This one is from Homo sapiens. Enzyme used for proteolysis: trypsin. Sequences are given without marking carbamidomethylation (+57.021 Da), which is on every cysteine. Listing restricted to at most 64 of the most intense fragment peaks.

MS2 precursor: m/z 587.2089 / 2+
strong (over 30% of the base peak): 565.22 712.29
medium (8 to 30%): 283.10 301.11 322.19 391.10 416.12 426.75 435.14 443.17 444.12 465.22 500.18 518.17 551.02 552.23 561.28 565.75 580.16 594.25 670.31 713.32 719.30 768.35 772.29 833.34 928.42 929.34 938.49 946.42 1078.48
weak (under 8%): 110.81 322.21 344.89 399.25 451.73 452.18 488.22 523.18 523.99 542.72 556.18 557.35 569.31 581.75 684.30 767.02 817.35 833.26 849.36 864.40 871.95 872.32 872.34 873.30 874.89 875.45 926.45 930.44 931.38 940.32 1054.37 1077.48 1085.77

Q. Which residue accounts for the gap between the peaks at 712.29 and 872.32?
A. Observed difference: 160.03. Matching residue: cysteine (C) with carbamidomethylation. Residue mass: 160.03.

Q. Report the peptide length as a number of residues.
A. The peptide has 8 residues.

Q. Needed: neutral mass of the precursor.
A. The value is 1172.403 Da, the product of (m/z − 1.00728) and 2.

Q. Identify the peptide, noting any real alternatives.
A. EDGCFY[Phospho]FR (near certain)

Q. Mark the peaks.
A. {"322.19": "y2 +FR", "565.22": "y3 +Y[Phospho]", "712.29": "y4 +F", "872.32": "y5 +C", "929.34": "y6 +G", "444.12": "b4-H2O"}

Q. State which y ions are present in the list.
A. y2, y3, y4, y5 and y6.

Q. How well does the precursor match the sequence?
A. The calculated m/z equals 587.2072; accordingly, the error equals +2.9 ppm.

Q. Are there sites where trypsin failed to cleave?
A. None were missed.